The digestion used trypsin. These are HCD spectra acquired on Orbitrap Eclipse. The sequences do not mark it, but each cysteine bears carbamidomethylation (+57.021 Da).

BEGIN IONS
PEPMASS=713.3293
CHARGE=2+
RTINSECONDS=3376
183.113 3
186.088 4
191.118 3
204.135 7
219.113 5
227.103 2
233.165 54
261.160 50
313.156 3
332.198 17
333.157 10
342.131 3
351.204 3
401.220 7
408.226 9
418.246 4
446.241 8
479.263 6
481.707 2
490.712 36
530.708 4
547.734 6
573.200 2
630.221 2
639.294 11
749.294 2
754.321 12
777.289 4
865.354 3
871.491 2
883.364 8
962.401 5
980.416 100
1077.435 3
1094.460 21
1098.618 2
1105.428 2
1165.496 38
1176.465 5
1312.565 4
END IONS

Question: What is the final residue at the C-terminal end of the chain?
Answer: K = lysine.

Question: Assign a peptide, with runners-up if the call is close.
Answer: IFANPEDCAGFGK, very strong, 99%

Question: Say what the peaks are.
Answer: {"186.088": "int(AN)", "191.118": "int(FA-CO)", "204.135": "y2", "219.113": "int(FA)", "227.103": "int(PE)", "233.165": "a2", "261.160": "b2", "332.198": "b3", "333.157": "int(FAN)", "342.131": "int(PED)", "351.204": "y3", "408.226": "y4", "418.246": "a4", "446.241": "b4", "479.263": "y5", "481.707": "y9-H2O²⁺", "490.712": "y9²⁺", "547.734": "y10²⁺", "573.200": "int(PEDCA)", "630.221": "int(PEDCAG)", "639.294": "y6", "754.321": "y7", "865.354": "y8-H2O", "883.364": "y8", "962.401": "y9-H2O", "980.416": "y9", "1077.435": "y10-NH3", "1094.460": "y10", "1165.496": "y11", "1312.565": "y12"}

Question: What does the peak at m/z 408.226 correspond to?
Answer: The annotation at m/z 408.226 is y4, which stands for the last 4 residues (GFGK), charge 1+.

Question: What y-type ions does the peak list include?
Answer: y2, y3, y4, y5, y6, y7, y8, y9, y10, y11 and y12.

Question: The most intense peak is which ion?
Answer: m/z 980.416: y9, the last 9 residues (PEDCAGFGK), charge 1+.